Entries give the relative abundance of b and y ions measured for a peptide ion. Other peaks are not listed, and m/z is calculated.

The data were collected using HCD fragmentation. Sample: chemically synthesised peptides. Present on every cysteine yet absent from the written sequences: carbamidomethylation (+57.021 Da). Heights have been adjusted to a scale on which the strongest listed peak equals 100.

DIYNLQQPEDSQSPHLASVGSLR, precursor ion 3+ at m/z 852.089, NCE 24
175.12(1%) y1 / 229.12(7%) b2 / 288.20(1%) y2 / 375.24(1%) y3 / 392.18(5%) b3 / 432.26(2%) y4 / 470.27(1%) y9++ / 506.22(12%) b4 /
518.80(2%) y10++ / 531.32(1%) y5 / 562.31(2%) y11++ / 618.36(3%) y6 / 619.31(17%) b5 / 626.34(1%) y12++ / 669.86(4%) y13++ / 689.39(4%) y7 /
727.37(3%) y14++ / 747.37(4%) b6 / 791.89(2%) y15++ / 802.48(2%) y8 / 840.42(100%) y16++ / 875.43(8%) b7 / 904.45(16%) y17++ / 939.54(1%) y9 /
968.48(17%) y18++ / 1025.02(9%) y19++ / 1036.59(4%) y10 / 1082.04(7%) y20++ / 1123.62(2%) y11 / 1163.57(3%) y21++ / 1190.57(1%) b22++ / 1216.55(1%) b10 /
1251.68(1%) y12 / 1338.71(1%) y13 / 1453.74(1%) y14 / 1679.83(1%) y16

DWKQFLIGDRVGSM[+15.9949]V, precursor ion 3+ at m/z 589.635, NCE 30
118.09(17%) y1 / 265.12(7%) y2 / 302.11(13%) b2 / 352.15(3%) y3 / 353.17(4%) b5++ / 409.18(2%) y4 / 409.71(11%) b6++ / 430.21(7%) b3 /
475.24(6%) y9++ / 508.24(4%) y5 / 558.27(12%) b4 / 630.33(6%) b10++ / 664.34(5%) y6 / 679.86(2%) b11++ / 705.34(55%) b5 / 708.38(5%) b12++ /
733.40(6%) y13++ / 751.89(22%) b13++ / 779.37(15%) y7 / 818.42(47%) b6 / 825.41(13%) b14++ / 826.43(3%) y14++ / 836.39(100%) y8 / 931.50(5%) b7 /
949.48(38%) y9 / 1062.56(3%) y10

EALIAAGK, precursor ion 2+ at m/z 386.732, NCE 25
147.11(3%) y1 / 201.09(9%) b2 / 204.13(18%) y2 / 230.15(5%) y5++ / 275.17(23%) y3 / 286.69(8%) y6++ / 314.17(3%) b3 / 322.21(1%) y7++ /
346.21(100%) y4 / 427.26(1%) b4 / 459.29(42%) y5 / 572.38(22%) y6 / 643.41(3%) y7

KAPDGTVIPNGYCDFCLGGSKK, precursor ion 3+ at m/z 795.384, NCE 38
147.11(20%) y1 / 200.14(17%) b2 / 275.21(22%) y2 / 297.19(2%) b3 / 335.18(2%) b7++ / 362.24(19%) y3 / 375.20(2%) y7++ / 412.22(13%) b4 /
419.26(30%) y4 / 448.74(6%) y8++ / 469.24(10%) b5 / 476.28(100%) y5 / 506.25(2%) y9++ / 525.78(3%) b11++ / 570.29(26%) b6 / 586.27(14%) y10++ /
589.37(53%) y6 / 667.80(2%) y11++ / 669.36(75%) b7 / 696.31(5%) y12++ / 749.40(55%) y7 / 753.33(3%) y13++ / 782.44(84%) b8 / 801.86(23%) y14++ /
858.40(3%) y15++ / 896.47(60%) y8 / 1011.49(46%) y9 / 1050.56(12%) b11 / 1171.52(52%) y10 / 1213.62(2%) b12 / 1334.59(8%) y11 / 1391.61(19%) y12 /
1505.65(11%) y13 / 1602.70(30%) y14 / 1715.79(2%) y15

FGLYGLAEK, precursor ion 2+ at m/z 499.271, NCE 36
147.11(41%) y1 / 205.10(85%) b2 / 259.15(3%) y5++ / 276.16(42%) y2 / 318.18(18%) b3 / 347.19(84%) y3 / 460.28(21%) y4 / 517.30(98%) y5 /
680.36(100%) y6 / 793.45(23%) y7 / 850.47(58%) y8

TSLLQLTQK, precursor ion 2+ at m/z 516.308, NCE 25
147.11(10%) y1 / 189.09(48%) b2 / 275.17(7%) y2 / 302.17(31%) b3 / 309.18(1%) y5++ / 365.73(4%) y6++ / 376.22(25%) y3 / 415.26(12%) b4 /
422.27(29%) y7++ / 465.78(5%) y8++ / 489.30(28%) y4 / 543.31(6%) b5 / 617.36(73%) y5 / 656.40(5%) b6 / 730.45(100%) y6 / 757.45(2%) b7 /
843.53(75%) y7 / 885.50(2%) b8 / 930.56(15%) y8

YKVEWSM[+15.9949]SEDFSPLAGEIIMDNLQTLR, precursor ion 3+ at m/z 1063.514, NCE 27
175.12(55%) y1 / 288.20(23%) y2 / 292.17(8%) b2 / 389.25(44%) y3 / 391.23(8%) b3 / 517.31(30%) y4 / 520.28(18%) b4 / 630.39(16%) y5 /
706.36(19%) b5 / 744.44(34%) y6 / 842.46(9%) y15++ / 859.46(60%) y7 / 986.94(11%) b17++ / 990.50(76%) y8 / 1103.59(100%) y9 / 1216.67(22%) y10 /
1271.52(9%) b10 / 1345.71(13%) y11 / 1402.74(38%) y12 / 1473.77(10%) y13

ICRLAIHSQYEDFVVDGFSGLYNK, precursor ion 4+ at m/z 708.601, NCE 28
147.11(9%) y1 / 261.16(11%) y2 / 274.12(4%) b2 / 424.22(10%) y3 / 550.27(4%) y10++ / 594.32(18%) y5 / 621.82(7%) b10++ / 681.36(40%) y6 /
686.35(5%) b11++ / 743.86(68%) b12++ / 803.39(16%) b21+++ / 817.39(100%) b13++ / 828.43(15%) y7 / 853.43(10%) y22+++ / 857.75(4%) b22+++ / 866.93(78%) b14++ /
885.45(26%) y8 / 916.46(14%) b15++ / 973.98(8%) b16++ / 1000.47(32%) y9 / 1002.49(14%) b17++ / 1099.54(13%) y10

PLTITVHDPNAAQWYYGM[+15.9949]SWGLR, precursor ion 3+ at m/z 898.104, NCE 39
175.12(64%) y1 / 211.14(100%) b2 / 288.20(8%) y2 / 312.19(62%) b3 / 345.22(23%) y3 / 425.28(11%) b4 / 439.24(12%) b8++ / 526.32(13%) b5 /
531.30(32%) y4 / 544.79(26%) b10++ / 580.31(22%) b11++ / 618.34(32%) y5 / 625.39(7%) b6 / 762.45(16%) b7 / 765.37(6%) y6 / 822.39(31%) y7 /
877.48(49%) b8 / 985.46(30%) y8 / 1088.57(8%) b10 / 1159.61(11%) b11 / 1230.65(27%) b12 / 1334.60(8%) y10 / 1358.71(11%) b13